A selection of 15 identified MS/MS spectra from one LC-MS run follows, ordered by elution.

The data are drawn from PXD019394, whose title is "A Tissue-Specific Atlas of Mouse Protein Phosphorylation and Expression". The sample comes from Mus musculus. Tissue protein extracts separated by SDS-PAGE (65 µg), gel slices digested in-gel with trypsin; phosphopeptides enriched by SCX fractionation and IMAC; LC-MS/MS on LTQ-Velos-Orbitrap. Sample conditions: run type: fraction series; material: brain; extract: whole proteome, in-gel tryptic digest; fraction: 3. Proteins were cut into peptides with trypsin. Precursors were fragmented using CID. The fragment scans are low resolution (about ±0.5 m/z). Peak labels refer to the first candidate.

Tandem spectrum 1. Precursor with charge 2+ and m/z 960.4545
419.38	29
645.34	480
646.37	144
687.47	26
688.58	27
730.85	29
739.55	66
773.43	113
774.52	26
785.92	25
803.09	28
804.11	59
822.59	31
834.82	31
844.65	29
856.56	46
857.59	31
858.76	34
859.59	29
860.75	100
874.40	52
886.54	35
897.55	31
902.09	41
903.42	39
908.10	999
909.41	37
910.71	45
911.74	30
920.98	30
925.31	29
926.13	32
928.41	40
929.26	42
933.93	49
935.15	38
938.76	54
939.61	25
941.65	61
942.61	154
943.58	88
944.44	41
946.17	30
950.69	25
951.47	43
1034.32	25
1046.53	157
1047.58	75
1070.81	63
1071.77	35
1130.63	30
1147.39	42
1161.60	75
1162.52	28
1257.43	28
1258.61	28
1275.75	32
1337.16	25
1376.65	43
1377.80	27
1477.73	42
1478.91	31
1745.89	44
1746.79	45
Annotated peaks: 419.38 y3 | 645.34 y5 | 773.43 y6 | 886.54 y7 | 1046.53 y8 | 1161.60 y9 | 1376.65 y11 | 1477.73 y12 | 739.55 y12++ | 860.75 y14++ | 874.40 b8 | 1275.75 b11 | 1745.89 b15 | 856.56 b8-H2O | 1130.63 b10-NH3 | 1258.61 b11-NH3 | 951.47 parent-H2O++ | 646.37 y5 iso1 | 774.52 y6 iso1 | 857.59 b8-H2O iso1 | 1047.58 y8 iso1 | 1162.52 y9 iso1 | 1377.80 y11 iso1 | 1478.91 y12 iso1 | 1746.79 b15 iso1
Match: VTLETNTDC[Carbamidomethyl]LKPEEDR
ID confidence: 99%
Neutral mass: 1918.894 Da

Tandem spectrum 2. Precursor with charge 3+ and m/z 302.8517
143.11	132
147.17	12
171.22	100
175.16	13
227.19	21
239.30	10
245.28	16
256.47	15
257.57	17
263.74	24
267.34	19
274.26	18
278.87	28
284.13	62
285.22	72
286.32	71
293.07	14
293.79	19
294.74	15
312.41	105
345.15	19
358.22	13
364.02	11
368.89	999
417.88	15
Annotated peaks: 263.74 y4++ | 312.41 y5++ | 368.89 y6++ | 171.22 b2 | 143.11 a2
Match: GLLPHIEK
ID confidence: 95%
Neutral mass: 905.533 Da

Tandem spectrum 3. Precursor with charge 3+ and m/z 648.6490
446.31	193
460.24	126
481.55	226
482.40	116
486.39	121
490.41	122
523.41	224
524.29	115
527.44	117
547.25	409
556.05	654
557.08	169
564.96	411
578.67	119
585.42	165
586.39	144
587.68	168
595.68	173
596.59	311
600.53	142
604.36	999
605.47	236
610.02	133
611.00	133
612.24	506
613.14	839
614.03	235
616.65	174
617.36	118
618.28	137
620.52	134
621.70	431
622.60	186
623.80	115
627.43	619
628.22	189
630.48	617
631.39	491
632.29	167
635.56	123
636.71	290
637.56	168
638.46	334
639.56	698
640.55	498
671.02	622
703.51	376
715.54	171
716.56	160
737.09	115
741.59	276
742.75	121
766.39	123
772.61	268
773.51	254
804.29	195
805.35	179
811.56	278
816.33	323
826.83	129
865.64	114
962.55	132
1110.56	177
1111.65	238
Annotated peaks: 460.24 y4 | 547.25 y5 | 604.36 y6 | 703.51 y7 | 621.70 b12++ | 671.02 b13++ | 612.24 b12-H2O++ | 564.96 y11++ or b11++ | 816.33 y8 or b8 | 605.47 y6 iso1
Match: SEGVQDAEPQSLVGSPSTR
ID confidence: 90%
Neutral mass: 1942.925 Da

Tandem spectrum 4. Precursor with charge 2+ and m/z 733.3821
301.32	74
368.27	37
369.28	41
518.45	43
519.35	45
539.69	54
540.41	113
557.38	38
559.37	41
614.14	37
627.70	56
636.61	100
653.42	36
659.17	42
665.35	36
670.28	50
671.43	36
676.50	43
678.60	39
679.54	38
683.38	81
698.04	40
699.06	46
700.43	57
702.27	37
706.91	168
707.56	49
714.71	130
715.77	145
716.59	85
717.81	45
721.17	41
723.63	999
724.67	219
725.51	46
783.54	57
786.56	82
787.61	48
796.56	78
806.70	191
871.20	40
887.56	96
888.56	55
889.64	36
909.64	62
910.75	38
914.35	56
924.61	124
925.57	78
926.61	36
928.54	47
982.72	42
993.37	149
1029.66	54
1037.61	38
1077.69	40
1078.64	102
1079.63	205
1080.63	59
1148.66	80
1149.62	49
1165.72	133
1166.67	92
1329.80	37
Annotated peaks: 683.38 y6 | 796.56 y7 | 909.64 y8 | 1037.61 y9 | 1165.72 y10 | 301.32 b2 | 557.38 b4 | 783.54 b6 | 1148.66 y10-NH3 | 540.41 b4-NH3 | 653.42 b5-NH3 | 910.75 y8 iso1 | 1149.62 y10-NH3 iso1 | 1166.67 y10 iso1
Match: HYQQLLNSFSTK
ID confidence: 90%
Neutral mass: 1464.750 Da

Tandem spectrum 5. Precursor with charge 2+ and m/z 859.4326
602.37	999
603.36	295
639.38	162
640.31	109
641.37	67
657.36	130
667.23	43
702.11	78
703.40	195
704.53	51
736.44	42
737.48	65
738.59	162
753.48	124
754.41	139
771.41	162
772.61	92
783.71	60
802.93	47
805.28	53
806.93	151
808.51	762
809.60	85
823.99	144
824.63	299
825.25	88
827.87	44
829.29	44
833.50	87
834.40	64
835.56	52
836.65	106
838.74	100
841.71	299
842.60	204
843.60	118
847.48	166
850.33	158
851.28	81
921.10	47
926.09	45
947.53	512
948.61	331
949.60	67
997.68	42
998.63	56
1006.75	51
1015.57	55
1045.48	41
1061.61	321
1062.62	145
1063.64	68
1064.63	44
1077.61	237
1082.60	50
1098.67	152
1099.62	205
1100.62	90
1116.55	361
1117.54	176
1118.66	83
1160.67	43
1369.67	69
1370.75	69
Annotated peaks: 602.37 y6 | 703.40 y7 | 947.53 y9 | 1061.61 y10 | 1160.67 y11 | 738.59 y15++ | 657.36 b7 | 771.41 b8 | 1015.57 b10 | 1116.55 b11 | 1369.67 b14 | 639.38 b7-H2O | 753.48 b8-H2O | 754.41 b8-NH3 | 998.63 b10-NH3 | 1099.62 b11-NH3 | 603.36 y6 iso1 | 704.53 y7 iso1 | 772.61 b8 iso1 | 948.61 y9 iso1 | 1062.62 y10 iso1 | 1100.62 b11-NH3 iso1 | 1117.54 b11 iso1
Match: EISGGNVNPFTPGVSSR
ID confidence: 99%
Neutral mass: 1716.851 Da

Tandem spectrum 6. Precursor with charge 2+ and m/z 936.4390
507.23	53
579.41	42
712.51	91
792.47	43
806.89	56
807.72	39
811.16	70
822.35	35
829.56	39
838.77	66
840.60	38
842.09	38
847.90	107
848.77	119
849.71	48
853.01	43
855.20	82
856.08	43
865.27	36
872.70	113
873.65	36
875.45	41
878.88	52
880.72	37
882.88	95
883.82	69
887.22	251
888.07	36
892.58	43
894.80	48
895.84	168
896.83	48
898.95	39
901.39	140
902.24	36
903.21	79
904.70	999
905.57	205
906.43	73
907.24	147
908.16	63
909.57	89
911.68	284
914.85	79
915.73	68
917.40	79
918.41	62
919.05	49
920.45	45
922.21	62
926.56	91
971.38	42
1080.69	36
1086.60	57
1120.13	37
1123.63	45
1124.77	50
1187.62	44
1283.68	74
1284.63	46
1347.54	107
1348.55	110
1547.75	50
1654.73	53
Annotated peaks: 579.41 y5 | 792.47 y7 | 1086.60 y9 | 1187.62 y10 | 1347.54 y11 | 1547.75 y13 | 887.22 y15++ | 1654.73 b14 | 507.23 b5-H2O | 1348.55 y11 iso1
Match: VPQSIC[Carbamidomethyl]TM[Oxidation]FNVM[Oxidation]VDAK
ID confidence: 90%
Neutral mass: 1870.863 Da

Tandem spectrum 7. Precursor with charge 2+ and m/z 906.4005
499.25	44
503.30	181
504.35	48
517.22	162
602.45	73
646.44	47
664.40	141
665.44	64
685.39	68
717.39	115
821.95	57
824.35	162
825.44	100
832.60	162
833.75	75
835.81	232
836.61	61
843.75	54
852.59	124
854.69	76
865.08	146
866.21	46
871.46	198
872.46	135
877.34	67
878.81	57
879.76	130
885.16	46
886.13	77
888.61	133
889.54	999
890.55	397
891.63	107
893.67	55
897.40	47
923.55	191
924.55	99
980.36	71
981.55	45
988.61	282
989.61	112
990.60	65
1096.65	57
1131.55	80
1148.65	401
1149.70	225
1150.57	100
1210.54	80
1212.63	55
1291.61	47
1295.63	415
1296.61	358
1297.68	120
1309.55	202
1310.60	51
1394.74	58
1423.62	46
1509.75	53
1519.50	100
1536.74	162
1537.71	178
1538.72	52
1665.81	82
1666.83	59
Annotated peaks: 503.30 y4 | 602.45 y5 | 717.39 y6 | 832.60 y7 | 889.54 y8 | 988.61 y9 | 1148.65 y10 | 1295.63 y11 | 1394.74 y12 | 1509.75 y13 | 517.22 b5 | 664.40 b6 | 824.35 b7 | 923.55 b8 | 980.36 b9 | 1210.54 b11 | 1309.55 b12 | 1423.62 b13 | 1536.74 b14 | 1665.81 b15 | 1131.55 y10-NH3 | 499.25 b5-H2O | 646.44 b6-H2O | 1291.61 b12-H2O | 897.40 parent-H2O++ | 504.35 y4 iso1 | 665.44 b6 iso1 | 825.44 b7 iso1 | 833.75 y7 iso1 | 890.55 y8 iso1 | 924.55 b8 iso1 | 981.55 b9 iso1 | 989.61 y9 iso1 | 1149.70 y10 iso1 | 1296.61 y11 iso1 | 1310.60 b12 iso1 | 1537.71 b14 iso1 | 1666.83 b15 iso1
Match: AAC[Carbamidomethyl]DVFC[Carbamidomethyl]VGDDVNIEK
ID confidence: 99%
Neutral mass: 1810.786 Da

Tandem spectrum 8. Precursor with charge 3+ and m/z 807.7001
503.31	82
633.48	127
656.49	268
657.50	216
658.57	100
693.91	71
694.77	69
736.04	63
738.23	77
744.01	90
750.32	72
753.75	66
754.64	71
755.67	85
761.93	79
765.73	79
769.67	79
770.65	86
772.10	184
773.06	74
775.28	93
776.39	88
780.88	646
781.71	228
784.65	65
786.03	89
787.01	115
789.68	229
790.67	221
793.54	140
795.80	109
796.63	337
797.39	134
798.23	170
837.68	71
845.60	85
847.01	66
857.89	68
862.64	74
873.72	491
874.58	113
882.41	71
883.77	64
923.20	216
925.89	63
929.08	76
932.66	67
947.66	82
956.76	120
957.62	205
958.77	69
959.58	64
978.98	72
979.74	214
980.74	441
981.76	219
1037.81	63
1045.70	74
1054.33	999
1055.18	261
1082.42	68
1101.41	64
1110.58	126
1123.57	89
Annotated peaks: 873.72 y16++ | 923.20 y17++ | 980.74 y18++ | 1054.33 y19++
Match: WQFDVWSNDVTLANHM[Oxidation]EAGGK
ID confidence: 85%
Competing matches: something else (15%)
Neutral mass: 2420.078 Da

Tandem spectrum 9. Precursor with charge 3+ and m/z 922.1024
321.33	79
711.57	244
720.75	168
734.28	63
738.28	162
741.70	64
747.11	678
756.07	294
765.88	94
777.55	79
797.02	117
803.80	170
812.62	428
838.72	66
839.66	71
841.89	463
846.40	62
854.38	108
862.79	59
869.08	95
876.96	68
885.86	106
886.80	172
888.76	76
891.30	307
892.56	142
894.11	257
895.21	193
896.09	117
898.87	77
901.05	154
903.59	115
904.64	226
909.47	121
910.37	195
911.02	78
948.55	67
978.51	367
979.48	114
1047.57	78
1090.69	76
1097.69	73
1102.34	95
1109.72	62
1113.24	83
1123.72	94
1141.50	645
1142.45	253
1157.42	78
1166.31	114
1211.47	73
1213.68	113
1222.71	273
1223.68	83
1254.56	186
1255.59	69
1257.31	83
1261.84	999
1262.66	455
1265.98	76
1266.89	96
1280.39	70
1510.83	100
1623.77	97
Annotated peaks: 321.33 y3 | 777.55 y7 | 891.30 y8 | 978.51 y9 | 1141.50 y10 | 1254.56 y11 | 1211.47 y21++ | 948.55 b8 | 720.75 b12++ | 1510.83 b13 | 756.07 b13++ | 1623.77 b14 | 812.62 b14++ | 894.11 b15++ | 1109.72 b19++ | 1166.31 b20++ | 1222.71 b21++ | 1265.98 b22++ | 711.57 b12-H2O++ | 747.11 b13-H2O++ | 1213.68 b21-H2O++ | 1257.31 b22-H2O++ | 979.48 y9 iso1 | 1142.45 y10 iso1 | 1255.59 y11 iso1
Match: ETISLQM[Oxidation]EEFNTAIYSNDDLLSSK
ID confidence: 90%
Neutral mass: 2763.285 Da

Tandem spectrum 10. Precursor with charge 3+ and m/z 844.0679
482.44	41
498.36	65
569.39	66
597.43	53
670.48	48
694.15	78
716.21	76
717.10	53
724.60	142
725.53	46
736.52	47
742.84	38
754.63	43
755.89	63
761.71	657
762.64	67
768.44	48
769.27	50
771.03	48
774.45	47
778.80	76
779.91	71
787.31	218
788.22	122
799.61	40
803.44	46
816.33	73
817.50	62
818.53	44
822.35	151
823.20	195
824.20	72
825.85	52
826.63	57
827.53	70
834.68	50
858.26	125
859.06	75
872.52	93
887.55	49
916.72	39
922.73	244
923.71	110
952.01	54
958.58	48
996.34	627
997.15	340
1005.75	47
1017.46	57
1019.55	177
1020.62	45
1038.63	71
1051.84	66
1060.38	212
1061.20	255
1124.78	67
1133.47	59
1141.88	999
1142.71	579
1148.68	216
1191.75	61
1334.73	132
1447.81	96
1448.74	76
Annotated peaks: 787.31 y13++ | 822.35 y14++ | 858.26 y15++ | 922.73 y16++ | 996.34 y17++ | 1060.38 y18++ | 1141.88 y19++ | 761.71 y19+++ | 816.33 b6 | 887.55 b7 | 958.58 b8 | 952.01 b16++
Match: TFYQFEAAWDSSMHNSLLLNR
ID confidence: 90%
Neutral mass: 2529.182 Da

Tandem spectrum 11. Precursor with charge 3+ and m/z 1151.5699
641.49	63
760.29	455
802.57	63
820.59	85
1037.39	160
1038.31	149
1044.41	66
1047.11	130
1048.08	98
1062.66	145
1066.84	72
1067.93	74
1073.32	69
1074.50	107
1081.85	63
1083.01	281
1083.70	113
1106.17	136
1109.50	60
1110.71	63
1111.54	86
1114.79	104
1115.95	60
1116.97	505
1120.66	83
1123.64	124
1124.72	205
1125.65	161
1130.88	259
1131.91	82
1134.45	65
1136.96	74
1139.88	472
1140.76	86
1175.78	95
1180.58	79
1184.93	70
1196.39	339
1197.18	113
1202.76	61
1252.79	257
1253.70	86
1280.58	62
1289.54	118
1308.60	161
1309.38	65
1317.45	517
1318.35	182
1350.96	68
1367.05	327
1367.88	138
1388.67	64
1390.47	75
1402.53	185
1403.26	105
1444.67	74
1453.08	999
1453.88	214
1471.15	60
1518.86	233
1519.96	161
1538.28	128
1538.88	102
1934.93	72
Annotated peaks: 641.49 y6 | 1180.58 y11 | 1350.96 y13 | 1518.86 y15 | 1047.11 y20++ | 1083.01 y21++ | 1139.88 y22++ | 1196.39 y23++ | 1252.79 y24++ | 1317.45 y25++ | 1367.05 y26++ | 1402.53 y27++ | 1453.08 y28++ | 1538.28 y30++ | 820.59 b8 | 1062.66 b10 | 1175.78 b11 | 1289.54 b12 | 1934.93 b18 | 1136.96 b22++ | 1044.41 b10-H2O | 760.29 y22+++ or y15++ | 1519.96 y15 iso1
Match: C[Carbamidomethyl]AM[Oxidation]GITAVEILNAC[Carbamidomethyl]DEAVPAAVDSLSHPAVNLK
ID confidence: 90%
Neutral mass: 3451.688 Da

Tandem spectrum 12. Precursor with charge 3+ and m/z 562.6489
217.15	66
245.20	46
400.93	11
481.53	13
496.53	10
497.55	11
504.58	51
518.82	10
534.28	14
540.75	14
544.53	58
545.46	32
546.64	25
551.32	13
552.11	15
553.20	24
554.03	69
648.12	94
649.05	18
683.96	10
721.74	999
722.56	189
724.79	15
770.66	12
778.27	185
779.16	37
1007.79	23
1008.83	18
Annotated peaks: 648.12 y11++ | 721.74 y12++ | 778.27 y13++ | 245.20 b2 | 217.15 a2
Match: MLFSNIEEILIVHK
ID confidence: 90%
Neutral mass: 1684.925 Da

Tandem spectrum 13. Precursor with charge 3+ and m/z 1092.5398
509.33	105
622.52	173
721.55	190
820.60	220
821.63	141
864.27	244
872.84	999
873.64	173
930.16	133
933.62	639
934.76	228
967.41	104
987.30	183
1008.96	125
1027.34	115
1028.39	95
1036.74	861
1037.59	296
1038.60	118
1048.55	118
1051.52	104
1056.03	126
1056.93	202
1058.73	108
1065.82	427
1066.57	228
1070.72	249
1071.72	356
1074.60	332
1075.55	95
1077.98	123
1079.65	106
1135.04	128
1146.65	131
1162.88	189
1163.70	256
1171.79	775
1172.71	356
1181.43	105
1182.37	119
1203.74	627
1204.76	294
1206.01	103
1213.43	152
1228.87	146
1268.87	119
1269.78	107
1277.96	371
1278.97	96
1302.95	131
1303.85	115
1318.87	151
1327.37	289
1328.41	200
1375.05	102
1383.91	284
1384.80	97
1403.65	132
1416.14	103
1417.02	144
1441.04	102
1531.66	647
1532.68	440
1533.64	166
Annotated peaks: 509.33 y4 | 622.52 y5 | 721.55 y6 | 820.60 y7 | 933.62 y8 | 1146.65 y10 | 1203.74 y11 | 1302.95 y12 | 872.84 y16++ | 1416.14 y26++ | 1531.66 b14 | 930.16 b17++ | 1036.74 b19++ | 1171.79 b22++ | 1228.87 b23++ | 1277.96 b24++ | 1318.87 b25-H2O++ | 1065.82 b20++ or y20++ | 821.63 y7 iso1 | 934.76 y8 iso1 | 1204.76 y11 iso1 | 1303.85 y12 iso1 | 1532.68 b14 iso1
Match: SEDIYEITGHEGAEPETDVGNVIVVLNTFK
ID confidence: 98%
Neutral mass: 3274.598 Da

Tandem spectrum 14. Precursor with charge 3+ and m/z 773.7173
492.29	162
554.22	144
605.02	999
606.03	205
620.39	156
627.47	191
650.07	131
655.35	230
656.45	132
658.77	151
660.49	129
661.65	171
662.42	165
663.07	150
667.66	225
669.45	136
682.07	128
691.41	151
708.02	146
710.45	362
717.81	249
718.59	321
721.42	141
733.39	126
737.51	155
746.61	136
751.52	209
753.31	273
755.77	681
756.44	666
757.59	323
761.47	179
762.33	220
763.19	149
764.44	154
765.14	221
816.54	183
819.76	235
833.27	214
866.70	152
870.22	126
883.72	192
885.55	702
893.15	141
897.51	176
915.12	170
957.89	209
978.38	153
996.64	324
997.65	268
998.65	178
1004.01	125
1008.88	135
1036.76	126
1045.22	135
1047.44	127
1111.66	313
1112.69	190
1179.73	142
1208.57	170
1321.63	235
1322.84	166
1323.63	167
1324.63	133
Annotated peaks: 492.29 y6 | 885.55 y9 | 1323.63 y13 | 883.72 b9 | 996.64 b10 | 661.65 b13++ | 751.52 b8-NH3 | 605.02 y12++ or b12++ | 655.35 y7 or b7 | 833.27 y16++ or b16++ | 1111.66 y11 or b11 | 1208.57 y12 or b12 | 1324.63 y13 iso1
Match: AQGLGDIIDIDPLIDDYSGSGGK
ID confidence: 90%
Neutral mass: 2318.130 Da

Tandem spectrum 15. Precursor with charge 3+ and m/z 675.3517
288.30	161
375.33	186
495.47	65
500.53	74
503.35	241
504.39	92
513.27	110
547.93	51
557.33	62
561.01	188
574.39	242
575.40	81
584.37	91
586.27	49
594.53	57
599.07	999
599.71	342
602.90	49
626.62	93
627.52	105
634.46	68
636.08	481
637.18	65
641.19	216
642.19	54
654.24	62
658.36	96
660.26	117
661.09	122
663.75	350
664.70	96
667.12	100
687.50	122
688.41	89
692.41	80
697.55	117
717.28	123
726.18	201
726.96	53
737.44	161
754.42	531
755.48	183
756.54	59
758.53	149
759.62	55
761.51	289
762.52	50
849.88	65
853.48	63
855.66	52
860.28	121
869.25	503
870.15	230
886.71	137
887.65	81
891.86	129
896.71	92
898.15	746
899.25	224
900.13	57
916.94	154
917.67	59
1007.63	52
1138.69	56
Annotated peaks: 288.30 y2 | 375.33 y3 | 503.35 y4 | 574.39 y5 | 687.50 y6 | 758.53 y7 | 886.71 y8 | 500.53 y9++ | 636.08 y12++ | 692.41 y13++ | 641.19 b5 | 754.42 b6 | 513.27 b9++ | 1138.69 b10 | 726.18 b13++ | 761.51 b14++ | 869.25 b16++ | 557.33 y5-NH3 | 737.44 b6-NH3 | 561.01 b10-H2O++ | 504.39 y4 iso1 | 575.40 y5 iso1 | 642.19 b5 iso1 | 755.48 b6 iso1 | 759.62 y7 iso1 | 887.65 y8 iso1
Match: QDPWNLPSSIQALAQSIR
ID confidence: 90%
Neutral mass: 2023.033 Da